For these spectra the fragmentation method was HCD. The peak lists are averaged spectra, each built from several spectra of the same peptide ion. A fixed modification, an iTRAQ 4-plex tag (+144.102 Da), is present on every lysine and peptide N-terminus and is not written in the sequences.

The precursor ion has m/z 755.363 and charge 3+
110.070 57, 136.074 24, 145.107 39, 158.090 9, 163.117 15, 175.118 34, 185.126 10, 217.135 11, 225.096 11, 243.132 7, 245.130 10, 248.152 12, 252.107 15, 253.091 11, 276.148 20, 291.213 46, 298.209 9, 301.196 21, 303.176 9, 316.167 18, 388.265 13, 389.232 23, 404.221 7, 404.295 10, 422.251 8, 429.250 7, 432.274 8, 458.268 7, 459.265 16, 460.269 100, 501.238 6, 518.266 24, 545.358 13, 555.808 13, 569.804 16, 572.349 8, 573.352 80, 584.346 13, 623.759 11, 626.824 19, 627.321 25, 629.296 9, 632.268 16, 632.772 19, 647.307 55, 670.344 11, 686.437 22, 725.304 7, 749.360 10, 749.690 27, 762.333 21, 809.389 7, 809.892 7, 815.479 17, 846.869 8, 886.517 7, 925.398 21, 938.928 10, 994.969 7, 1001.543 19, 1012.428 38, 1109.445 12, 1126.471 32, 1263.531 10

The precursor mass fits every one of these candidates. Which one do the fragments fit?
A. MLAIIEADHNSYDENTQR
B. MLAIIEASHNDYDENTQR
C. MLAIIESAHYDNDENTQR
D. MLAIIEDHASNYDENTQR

Option: A; peptide: MLAIIEADHNSYDENTQR.

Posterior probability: 0.99
Peak identities: {"y1": 175.12, "y2": 303.18, "y3": 404.22, "y4": 518.27, "y5": 647.31, "y6": 762.33, "y7": 925.40, "y8": 1012.43, "y9": 1126.47, "y10": 1263.53, "y10++": 632.27, "y12++": 725.30, "y17++": 994.97, "b1": 276.15, "b2": 389.23, "b3": 460.27, "b4": 573.35, "b5": 686.44, "b6": 815.48, "b7": 886.52, "b8": 1001.54, "b9++": 569.80, "b10++": 626.82, "b11++": 670.34, "b13++": 809.39, "y1-NH3": 158.09, "y4-NH3": 501.24, "y5-H2O": 629.30, "y9-NH3": 1109.45, "y10-NH3++": 623.76, "a1": 248.15, "a3": 432.27, "a4": 545.36, "p-H2O+++": 749.36, "p-NH3+++": 749.69, "LA internal": 185.13, "DH-CO internal": 225.10, "IE internal": 243.13, "HN internal": 252.11, "DH internal": 253.09, "LAI internal": 298.21, "imm. H": 110.07, "imm. Y": 136.07, "tag ion": 145.11, "b10++ isotope": 627.32, "y10++ isotope": 632.77, "b13++ isotope": 809.89}